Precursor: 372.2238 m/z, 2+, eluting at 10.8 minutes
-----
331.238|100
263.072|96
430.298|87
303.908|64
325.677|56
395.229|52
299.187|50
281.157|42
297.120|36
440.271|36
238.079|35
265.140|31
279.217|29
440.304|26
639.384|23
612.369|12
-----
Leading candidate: NQAVIAK
Probability correct: 80%
Fragment annotation:
| m/z | ion |
|---|---|
| 331.24 | y3 |
| 430.30 | y4 |
| 612.37 | y6-NH3 |
| 297.12 | b3-NH3 |

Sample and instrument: The sample was sourced from Caulobacter vibrioides NA1000. Enzyme: trypsin. Instrument for these spectra: timsTOF Pro.